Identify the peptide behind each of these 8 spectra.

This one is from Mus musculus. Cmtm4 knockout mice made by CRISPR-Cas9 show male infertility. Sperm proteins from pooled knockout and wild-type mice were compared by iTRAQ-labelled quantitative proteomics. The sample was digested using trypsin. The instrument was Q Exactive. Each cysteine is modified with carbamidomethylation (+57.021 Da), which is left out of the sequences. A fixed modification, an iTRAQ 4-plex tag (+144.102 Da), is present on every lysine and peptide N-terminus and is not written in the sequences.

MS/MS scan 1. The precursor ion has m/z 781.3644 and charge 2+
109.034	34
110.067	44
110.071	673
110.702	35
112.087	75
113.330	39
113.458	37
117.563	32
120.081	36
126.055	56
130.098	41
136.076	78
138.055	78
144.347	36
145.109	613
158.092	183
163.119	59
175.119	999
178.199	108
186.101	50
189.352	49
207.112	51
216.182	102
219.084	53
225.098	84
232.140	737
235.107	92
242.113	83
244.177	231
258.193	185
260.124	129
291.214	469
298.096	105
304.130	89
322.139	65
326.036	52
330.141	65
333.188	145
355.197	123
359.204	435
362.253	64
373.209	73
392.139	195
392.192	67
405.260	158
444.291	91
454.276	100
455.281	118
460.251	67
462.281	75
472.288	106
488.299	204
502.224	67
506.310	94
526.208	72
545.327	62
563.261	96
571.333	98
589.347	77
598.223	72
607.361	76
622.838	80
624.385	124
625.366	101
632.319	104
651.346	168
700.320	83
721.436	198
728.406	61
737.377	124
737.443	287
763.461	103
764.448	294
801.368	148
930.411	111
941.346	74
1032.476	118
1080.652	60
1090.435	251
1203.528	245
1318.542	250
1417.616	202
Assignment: VDLCETHCLDR 99%
Elemental formula: C60[13C]3H104N19[15N]O22S2
Mass error: -0.3 ppm
Intensity explained: 42%
Backbone bonds with an ion: 8 of 10
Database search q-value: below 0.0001
Protein's organism: Mus musculus
Observed mass: 1560.714 Da
Fragment assignments:
* 175.12 = y1
* 110.07 = imm(H)
* 145.11 = tag ion
* 359.20 = b2
* 1090.44 = y8
* 1318.54 = y10
* 1203.53 = y9
* 244.18 = b1
* 158.09 = y1-NH3
* 801.37 = y6
* 930.41 = y7
* 472.29 = b3
* 632.32 = b4
* 216.18 = a1
* 454.28 = b3-H2O
* 563.26 = y4
* 444.29 = a3
* 700.32 = y5
* 112.09 = imm(R-NH3)
* 526.21 = int(HCLD)

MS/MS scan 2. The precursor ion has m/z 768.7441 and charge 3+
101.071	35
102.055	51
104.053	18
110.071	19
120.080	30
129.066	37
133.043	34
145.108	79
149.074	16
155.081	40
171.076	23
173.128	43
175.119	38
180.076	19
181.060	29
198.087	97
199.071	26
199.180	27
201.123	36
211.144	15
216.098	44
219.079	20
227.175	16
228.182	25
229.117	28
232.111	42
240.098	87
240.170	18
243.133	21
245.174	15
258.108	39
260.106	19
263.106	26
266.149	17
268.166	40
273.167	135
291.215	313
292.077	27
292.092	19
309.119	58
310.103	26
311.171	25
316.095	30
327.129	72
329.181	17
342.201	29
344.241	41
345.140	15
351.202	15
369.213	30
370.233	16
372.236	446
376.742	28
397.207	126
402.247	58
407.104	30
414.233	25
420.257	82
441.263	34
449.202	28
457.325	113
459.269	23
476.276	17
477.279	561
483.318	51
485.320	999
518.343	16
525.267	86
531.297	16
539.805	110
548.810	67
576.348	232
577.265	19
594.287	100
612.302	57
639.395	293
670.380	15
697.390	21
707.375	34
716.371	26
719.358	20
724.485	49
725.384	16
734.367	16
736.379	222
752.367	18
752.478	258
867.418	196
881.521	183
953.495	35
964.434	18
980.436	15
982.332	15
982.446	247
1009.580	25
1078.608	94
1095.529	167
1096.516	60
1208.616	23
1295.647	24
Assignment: QVIPGLEQSLLDMCVGEK 99%
Elemental formula: C94[13C]6H170N24[15N]2O31S2
Mass error: -0.2 ppm
Intensity explained: 82%
Backbone bonds with an ion: 16 of 17
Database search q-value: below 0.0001
Protein's organism: Mus musculus
Observed mass: 2303.210 Da
Fragment assignments:
* 485.32 = b3
* 477.28 = y3
* 372.24 = b2
* 291.22 = y1
* 639.40 = b5
* 752.48 = b6
* 982.45 = y7
* 576.35 = y4
* 736.38 = y5
* 867.42 = y6
* 881.52 = b7
* 1095.53 = y8
* 273.17 = b1
* 397.21 = int(PGLE)
* 457.33 = a3
* 198.09 = int(QS-H2O)
* 1078.61 = b9-H2O
* 240.10 = int(EQ-H2O)
* 525.27 = int(PGLEQ)
* 420.26 = y2
* 145.11 = tag ion
* 327.13 = int(EQS-H2O)
* 402.25 = y2-H2O
* 612.30 = int(PGLEQS)
* 102.06 = imm(E)
* 724.49 = a6
* 216.10 = int(QS)
* 173.13 = int(SL-CO)
* 232.11 = int(CV-CO)
* 344.24 = a2
* 155.08 = int(PG)
* 268.17 = int(IPG)
* 258.11 = int(EQ)
* 201.12 = int(SL)
* 101.07 = imm(Q)
* 133.04 = imm(C(cam))
* 407.10 = int(DMC)
* 342.20 = int(LLD)
* 229.12 = int(LD)
* 292.08 = int(MC)
* 199.18 = int(LL-CO)
* 1009.58 = b8
* 311.17 = int(QSL-H2O)
* 1295.65 = y10
* 1208.62 = y9
* 459.27 = y3-H2O
* 243.13 = int(LE)
* 719.36 = y5-NH3
* 260.11 = int(CV)
* 104.05 = imm(M)
* 964.43 = y7-H2O
* 329.18 = int(QSL)
* 227.18 = int(LL)
* 245.17 = a1
* 211.14 = int(IP)
* 345.14 = int(EQS)

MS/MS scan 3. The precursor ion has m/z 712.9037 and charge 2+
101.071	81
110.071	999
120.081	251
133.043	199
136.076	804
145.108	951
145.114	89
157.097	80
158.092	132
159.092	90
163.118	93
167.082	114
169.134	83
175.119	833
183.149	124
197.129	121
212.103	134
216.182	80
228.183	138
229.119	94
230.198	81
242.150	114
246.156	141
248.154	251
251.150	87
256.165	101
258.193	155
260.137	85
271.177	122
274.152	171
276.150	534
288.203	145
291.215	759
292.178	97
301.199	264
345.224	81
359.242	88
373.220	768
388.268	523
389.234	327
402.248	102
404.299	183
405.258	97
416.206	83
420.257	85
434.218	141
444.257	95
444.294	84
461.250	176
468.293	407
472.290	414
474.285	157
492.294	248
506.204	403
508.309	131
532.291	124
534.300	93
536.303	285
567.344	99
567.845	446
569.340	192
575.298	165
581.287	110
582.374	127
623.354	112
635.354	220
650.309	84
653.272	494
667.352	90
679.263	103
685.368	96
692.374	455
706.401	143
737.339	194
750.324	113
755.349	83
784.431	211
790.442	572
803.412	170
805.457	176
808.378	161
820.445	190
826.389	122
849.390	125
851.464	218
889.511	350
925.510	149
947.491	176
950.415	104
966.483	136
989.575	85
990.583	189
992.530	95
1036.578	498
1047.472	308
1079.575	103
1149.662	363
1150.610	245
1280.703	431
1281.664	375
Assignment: MIFVGTSVGTIR 99%
Elemental formula: C61[13C]3H109N16[15N]O17S
Mass error: -3.5 ppm
Intensity explained: 23%
Backbone bonds with an ion: 6 of 11
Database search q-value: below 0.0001
Protein's organism: Mus musculus
Observed mass: 1423.793 Da
Fragment assignments:
* 145.11 = tag ion
* 175.12 = y1
* 790.44 = y8
* 276.15 = b1
* 1149.66 = y11
* 889.51 = y9
* 389.23 = b2
* 536.30 = b3
* 248.15 = a1
* 120.08 = imm(F)
* 288.20 = y2
* 158.09 = y1-NH3
* 508.31 = a3
* 271.18 = y2-NH3

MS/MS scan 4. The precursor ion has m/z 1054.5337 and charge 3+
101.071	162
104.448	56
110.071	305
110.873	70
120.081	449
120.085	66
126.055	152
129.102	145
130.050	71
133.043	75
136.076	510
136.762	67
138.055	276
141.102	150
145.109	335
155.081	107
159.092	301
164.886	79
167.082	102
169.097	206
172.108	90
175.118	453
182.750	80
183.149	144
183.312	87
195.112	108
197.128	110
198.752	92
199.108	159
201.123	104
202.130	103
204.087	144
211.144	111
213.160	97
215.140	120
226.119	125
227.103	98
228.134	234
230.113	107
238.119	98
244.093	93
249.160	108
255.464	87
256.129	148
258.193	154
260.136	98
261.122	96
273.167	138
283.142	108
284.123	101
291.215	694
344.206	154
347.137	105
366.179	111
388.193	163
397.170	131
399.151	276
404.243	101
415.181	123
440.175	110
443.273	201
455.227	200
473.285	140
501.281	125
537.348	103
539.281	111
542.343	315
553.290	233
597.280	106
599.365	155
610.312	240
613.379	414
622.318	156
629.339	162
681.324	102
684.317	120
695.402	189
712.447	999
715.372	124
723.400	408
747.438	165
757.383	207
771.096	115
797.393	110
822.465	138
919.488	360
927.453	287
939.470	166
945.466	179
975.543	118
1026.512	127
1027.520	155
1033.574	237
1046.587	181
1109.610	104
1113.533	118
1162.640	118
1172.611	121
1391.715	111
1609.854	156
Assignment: AGAVVAVPTDTLYGLACSASSSAALSCVYR 90%
Elemental formula: C133[13C]3H221N36[15N]O45S2
Mass error: +4.4 ppm
Intensity explained: 29%
Backbone bonds with an ion: 13 of 29
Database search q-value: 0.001
Protein's organism: Mus musculus
Observed mass: 3160.579 Da
Fragment assignments:
* 712.45 = b7
* 136.08 = imm(Y)
* 175.12 = y1
* 613.38 = b6
* 145.11 = tag ion
* 542.34 = b5
* 228.13 = int(GAV)
* 443.27 = b4
* 939.47 = y8
* 1027.52 = y9+i
* 344.21 = b3
* 273.17 = b2
* 1026.51 = y9
* 415.18 = int(PTDT)
* 684.32 = y5
* 1113.53 = y10
* 797.39 = y6
* 230.11 = int(SAA)
* 597.28 = y4
* 347.14 = int(SCV)
* 133.04 = imm(C(cam))

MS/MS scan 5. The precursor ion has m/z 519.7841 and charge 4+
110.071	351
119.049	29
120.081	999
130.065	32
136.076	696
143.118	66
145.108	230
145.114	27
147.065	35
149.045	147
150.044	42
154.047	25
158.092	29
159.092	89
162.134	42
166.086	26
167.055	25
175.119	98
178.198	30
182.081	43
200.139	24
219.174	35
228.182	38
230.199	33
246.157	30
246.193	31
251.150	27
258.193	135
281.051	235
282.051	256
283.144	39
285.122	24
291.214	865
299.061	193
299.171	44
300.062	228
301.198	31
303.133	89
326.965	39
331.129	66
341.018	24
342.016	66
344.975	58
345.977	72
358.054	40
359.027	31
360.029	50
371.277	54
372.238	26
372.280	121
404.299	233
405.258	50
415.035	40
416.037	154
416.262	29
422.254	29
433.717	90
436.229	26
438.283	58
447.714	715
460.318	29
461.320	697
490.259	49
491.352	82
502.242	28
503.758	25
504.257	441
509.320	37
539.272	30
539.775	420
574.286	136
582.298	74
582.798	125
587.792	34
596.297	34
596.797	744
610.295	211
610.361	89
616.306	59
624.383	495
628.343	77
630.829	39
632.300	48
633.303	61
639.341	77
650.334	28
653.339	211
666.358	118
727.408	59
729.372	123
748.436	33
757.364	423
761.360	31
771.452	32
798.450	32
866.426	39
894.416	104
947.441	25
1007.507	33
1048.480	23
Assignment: TSGGYFHLANIFYGLK 99%
Elemental formula: C94[13C]6H146N22[15N]2O24
Mass error: -0.5 ppm
Intensity explained: 64%
Backbone bonds with an ion: 12 of 15
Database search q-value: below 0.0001
Protein's organism: Mus musculus
Observed mass: 2075.107 Da
Fragment assignments:
* 120.08 = imm(F)
* 291.21 = y1
* 596.80 = b10^2
* 447.71 = b7^2
* 461.32 = y3
* 136.08 = imm(Y)
* 624.38 = y4
* 504.26 = b8^2
* 757.36 = b6
* 539.78 = b9^2
* 110.07 = imm(H)
* 404.30 = y2
* 145.11 = tag ion
* 610.30 = b5
* 653.34 = b11^2
* 729.37 = a6
* 894.42 = b7
* 582.30 = a5
* 299.17 = int(LAN)
* 866.43 = a7
* 587.79 = b10-H2O^2
* 1007.51 = b8
* 771.45 = y5
* 246.16 = b1
* 251.15 = int(HL)
* 436.23 = int(HLAN)

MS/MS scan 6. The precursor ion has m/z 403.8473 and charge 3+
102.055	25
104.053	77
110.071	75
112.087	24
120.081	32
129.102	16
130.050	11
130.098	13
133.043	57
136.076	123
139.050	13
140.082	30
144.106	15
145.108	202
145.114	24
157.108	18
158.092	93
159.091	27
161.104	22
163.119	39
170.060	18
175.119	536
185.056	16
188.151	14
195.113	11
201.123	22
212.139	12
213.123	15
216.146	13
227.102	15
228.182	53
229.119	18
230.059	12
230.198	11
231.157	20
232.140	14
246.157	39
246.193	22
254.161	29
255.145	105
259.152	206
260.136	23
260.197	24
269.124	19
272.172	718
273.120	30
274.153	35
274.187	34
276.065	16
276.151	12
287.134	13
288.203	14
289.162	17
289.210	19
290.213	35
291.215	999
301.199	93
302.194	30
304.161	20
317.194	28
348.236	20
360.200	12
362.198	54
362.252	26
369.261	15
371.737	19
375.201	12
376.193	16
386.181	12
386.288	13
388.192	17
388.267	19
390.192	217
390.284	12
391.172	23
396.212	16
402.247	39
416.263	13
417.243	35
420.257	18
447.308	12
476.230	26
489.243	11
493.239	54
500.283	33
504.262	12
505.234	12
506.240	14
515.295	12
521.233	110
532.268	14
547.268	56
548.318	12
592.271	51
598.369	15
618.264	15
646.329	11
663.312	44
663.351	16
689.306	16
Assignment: NMMAACDPR 99%
Elemental formula: C44[13C]3H80N15[15N]O15S3
Mass error: -1.8 ppm
Intensity explained: 49%
Backbone bonds with an ion: 7 of 8
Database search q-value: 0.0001
Observed mass: 1208.520 Da
Fragment assignments:
* 272.17 = y2
* 175.12 = y1
* 390.19 = b2
* 259.15 = b1
* 145.11 = tag ion
* 521.23 = b3
* 255.15 = y2-NH3
* 158.09 = y1-NH3
* 104.05 = imm(M)
* 133.04 = imm(C(cam))
* 362.20 = a2
* 493.24 = a3
* 592.27 = b4
* 663.31 = b5
* 254.16 = y2-H2O
* 112.09 = imm(R-NH3)
* 231.16 = a1
* 157.11 = y1-H2O
* 276.07 = int(CD)
* 689.31 = y6
* 618.26 = y5

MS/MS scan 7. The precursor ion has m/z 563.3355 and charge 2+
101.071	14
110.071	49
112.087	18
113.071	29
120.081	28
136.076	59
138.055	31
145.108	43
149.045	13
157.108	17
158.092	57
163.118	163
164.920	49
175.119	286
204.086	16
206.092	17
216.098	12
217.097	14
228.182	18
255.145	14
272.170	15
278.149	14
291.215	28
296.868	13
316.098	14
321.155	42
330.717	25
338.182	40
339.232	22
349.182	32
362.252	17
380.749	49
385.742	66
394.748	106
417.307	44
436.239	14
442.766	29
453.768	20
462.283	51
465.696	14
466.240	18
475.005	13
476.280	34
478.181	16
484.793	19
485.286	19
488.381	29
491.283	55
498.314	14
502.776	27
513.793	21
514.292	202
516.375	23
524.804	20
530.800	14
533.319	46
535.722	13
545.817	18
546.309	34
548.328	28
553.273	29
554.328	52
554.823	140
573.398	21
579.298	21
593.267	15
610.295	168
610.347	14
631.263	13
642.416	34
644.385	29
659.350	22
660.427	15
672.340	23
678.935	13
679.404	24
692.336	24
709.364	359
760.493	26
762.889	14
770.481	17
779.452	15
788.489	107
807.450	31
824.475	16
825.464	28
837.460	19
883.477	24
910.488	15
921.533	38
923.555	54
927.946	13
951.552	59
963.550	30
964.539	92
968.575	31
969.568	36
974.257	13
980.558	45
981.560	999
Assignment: KVGSQYR 99%
Elemental formula: C44[13C]6H84N14[15N]2O13
Mass error: +1.7 ppm
Intensity explained: 41%
Backbone bonds with an ion: 6 of 6
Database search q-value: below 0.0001
Observed mass: 1124.656 Da
Fragment assignments:
* 709.36 = y6
* 175.12 = y1
* 610.30 = y5
* 554.82 = prec-NH3^2
* 788.49 = b5
* 394.75 = b5^2
* 385.74 = b5-H2O^2
* 136.08 = imm(Y)
* 951.55 = b6
* 158.09 = y1-NH3
* 923.56 = a6
* 554.33 = prec-H2O^2
* 417.31 = b1
* 145.11 = tag ion
* 321.16 = y2-NH3
* 338.18 = y2
* 642.42 = b4-H2O
* 476.28 = b6^2
* 488.38 = a2
* 553.27 = y4
* 760.49 = a5
* 330.72 = b4^2
* 692.34 = y6-NH3
* 516.38 = b2
* 573.40 = b3
* 466.24 = y3
* 112.09 = imm(R-NH3)
* 157.11 = y1-H2O
* 770.48 = b5-H2O
* 660.43 = b4
* 593.27 = y5-NH3
* 101.07 = imm(Q)

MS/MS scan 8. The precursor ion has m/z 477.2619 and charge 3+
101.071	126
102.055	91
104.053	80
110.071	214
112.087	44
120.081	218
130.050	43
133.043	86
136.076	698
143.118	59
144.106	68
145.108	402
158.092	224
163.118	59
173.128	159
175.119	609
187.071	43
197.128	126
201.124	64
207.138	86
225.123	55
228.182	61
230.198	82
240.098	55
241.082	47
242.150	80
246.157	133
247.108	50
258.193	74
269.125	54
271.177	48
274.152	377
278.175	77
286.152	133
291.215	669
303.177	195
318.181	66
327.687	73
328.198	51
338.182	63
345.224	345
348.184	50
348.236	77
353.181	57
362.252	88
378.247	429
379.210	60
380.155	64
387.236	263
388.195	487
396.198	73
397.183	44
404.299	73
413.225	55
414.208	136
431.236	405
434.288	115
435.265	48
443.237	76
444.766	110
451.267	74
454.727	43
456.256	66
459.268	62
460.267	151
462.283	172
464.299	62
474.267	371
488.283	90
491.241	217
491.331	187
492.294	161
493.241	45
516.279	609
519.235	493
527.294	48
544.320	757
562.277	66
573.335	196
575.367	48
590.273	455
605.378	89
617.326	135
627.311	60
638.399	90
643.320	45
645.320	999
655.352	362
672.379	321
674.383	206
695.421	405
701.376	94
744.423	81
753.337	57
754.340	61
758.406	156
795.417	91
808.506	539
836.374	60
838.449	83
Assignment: ELEELQLQQR 99%
Elemental formula: C58[13C]3H104N17[15N]O21
Mass error: -3.9 ppm
Intensity explained: 39%
Backbone bonds with an ion: 9 of 9
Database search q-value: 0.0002
Protein's organism: Mus musculus
Observed mass: 1428.764 Da
Fragment assignments:
* 645.32 = b4
* 544.32 = y4
* 516.28 = b3
* 175.12 = y1
* 431.24 = y3
* 145.11 = tag ion
* 274.15 = b1
* 655.35 = y5-NH3
* 672.38 = y5
* 387.24 = b2
* 158.09 = y1-NH3
* 303.18 = y2
* 758.41 = b5
* 414.21 = y3-NH3
* 617.33 = a4
* 246.16 = a1
* 286.15 = y2-NH3
* 101.07 = imm(Q)
* 102.06 = imm(E)
* 488.28 = a3
* 627.31 = b4-H2O
* 413.23 = y3-H2O
* 527.29 = y4-NH3
* 112.09 = imm(R-NH3)